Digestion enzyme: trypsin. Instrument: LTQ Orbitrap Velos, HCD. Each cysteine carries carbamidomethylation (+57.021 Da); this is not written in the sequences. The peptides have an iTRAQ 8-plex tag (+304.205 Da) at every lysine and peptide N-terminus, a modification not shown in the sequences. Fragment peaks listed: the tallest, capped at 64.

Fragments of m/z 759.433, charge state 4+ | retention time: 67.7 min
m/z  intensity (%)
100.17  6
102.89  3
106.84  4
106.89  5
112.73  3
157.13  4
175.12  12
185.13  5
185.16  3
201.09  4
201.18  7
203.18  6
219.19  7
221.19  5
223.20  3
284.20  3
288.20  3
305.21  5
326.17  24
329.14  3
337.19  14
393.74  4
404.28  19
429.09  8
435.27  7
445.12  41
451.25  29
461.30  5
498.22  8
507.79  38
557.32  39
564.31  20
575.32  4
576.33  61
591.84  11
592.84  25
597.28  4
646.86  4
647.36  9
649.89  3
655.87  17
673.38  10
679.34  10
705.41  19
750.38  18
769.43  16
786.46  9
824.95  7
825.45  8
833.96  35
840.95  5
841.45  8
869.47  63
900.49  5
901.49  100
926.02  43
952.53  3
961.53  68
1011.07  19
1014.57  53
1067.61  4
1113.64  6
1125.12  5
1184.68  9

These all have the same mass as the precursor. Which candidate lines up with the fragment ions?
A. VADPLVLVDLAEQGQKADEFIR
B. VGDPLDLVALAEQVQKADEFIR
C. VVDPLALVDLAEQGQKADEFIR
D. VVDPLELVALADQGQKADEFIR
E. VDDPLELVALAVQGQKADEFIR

B.

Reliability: 99%
Annotated peaks:
901.49,b6
961.53,y14²⁺
869.47,y12²⁺
576.33,b3
1014.57,b7
926.02,y13²⁺
833.96,y11²⁺
326.17,DPL internal
564.31,y4
705.41,y9²⁺
404.28,b1
1011.07,y15²⁺
750.38,y6
655.87,y8²⁺
769.43,y10²⁺
175.12,y1
591.84,y7²⁺
679.34,y5
673.38,b4
786.46,b5
1184.68,b9
647.36,y8-NH3²⁺
825.45,y11-H2O²⁺+i
435.27,y3
824.95,y11-H2O²⁺
1113.64,b8
305.21,whole tag
1125.12,y17²⁺
185.13,AL internal
461.30,b2
1067.61,y16²⁺
646.86,y8-H2O²⁺
157.13,AL-CO internal
201.09,AE internal
952.53,y14-H2O²⁺
329.14,AEQ internal
288.20,y2
284.20,LVA internal